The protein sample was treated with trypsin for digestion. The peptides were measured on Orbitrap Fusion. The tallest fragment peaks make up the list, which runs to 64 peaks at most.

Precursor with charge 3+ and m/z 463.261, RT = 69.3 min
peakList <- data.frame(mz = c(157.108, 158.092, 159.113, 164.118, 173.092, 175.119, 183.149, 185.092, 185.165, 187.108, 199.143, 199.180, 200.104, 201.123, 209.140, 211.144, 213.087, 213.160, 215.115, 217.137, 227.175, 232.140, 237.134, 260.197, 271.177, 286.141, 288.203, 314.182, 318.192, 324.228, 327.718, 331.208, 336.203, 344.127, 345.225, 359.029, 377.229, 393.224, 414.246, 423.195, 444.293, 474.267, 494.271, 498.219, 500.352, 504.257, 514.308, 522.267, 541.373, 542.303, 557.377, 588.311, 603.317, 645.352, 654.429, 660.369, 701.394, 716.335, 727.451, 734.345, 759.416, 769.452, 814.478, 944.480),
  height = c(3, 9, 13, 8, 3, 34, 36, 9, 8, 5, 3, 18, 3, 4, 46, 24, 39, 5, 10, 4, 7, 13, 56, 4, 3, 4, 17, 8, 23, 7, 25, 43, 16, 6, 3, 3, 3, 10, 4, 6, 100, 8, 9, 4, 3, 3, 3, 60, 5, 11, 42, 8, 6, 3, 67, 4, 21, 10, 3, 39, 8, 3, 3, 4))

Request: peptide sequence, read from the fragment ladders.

Precursor (3+) at m/z 463.261: neutral mass 1386.761 Da.

The y series goes from the C-terminus, and its starting value is water plus a proton (19.018):
y1 175.119: +156.101 = R
y2 232.140: +57.021 = G
y3 331.208: +99.068 = V
y4 444.293: +113.085 = L/I
y5 557.377: +113.084 = L/I
y6 654.429: +97.052 = P
y7 769.452: +115.023 = D
Gap from the last y ion to MH+: 618.32 = an unread stretch

The b-ion series, read from the N-terminus, with a start of 1.007 (one proton):
b2 237.134: +236.127 = a gap that could be H + V
b3 336.203: +99.069 = V
b4 393.224: +57.021 = G
b5 522.267: +129.043 = E
b7 734.345: +212.078 = a gap that could be D + P
b9 944.480: +210.135 = a gap that could be L/I + P

From b 522.267, y 769.452 and the neutral mass: 97.06 = P

From these steps alone: [236.127 Da]VGEPDPLLVGR. Mass does not tell L from I, so L stands for either.

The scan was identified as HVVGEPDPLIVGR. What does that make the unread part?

The gap of 236.127 is HV, calculated 236.127.
Calculated mass 1386.762 Da; observed 1386.761 Da.

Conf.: confident
Fragment annotation:
y1+ 175.119
y2+ 232.140
y3+ 331.208
y4+ 444.293
y5+ 557.377
y6+ 654.429
y6++ 327.718
y7+ 769.452
b2+ 237.134
b3+ 336.203
b4+ 393.224
b5+ 522.267
b7+ 734.345
b9+ 944.480
y1-H2O+ 157.108
y1-NH3+ 158.092
y2-NH3+ 215.115
y3-NH3+ 314.182
b3-H2O+ 318.192
b5-H2O+ 504.257
b7-H2O+ 716.335
a2+ 209.140
a5+ 494.271
PL-CO internal 183.149
PD-CO internal 185.092
IV-CO internal 185.165
VV internal 199.143
LI-CO internal 199.180
PL internal 211.144
PD internal 213.087
IV internal 213.160
LI internal 227.175
VGE internal 286.141
PLI internal 324.228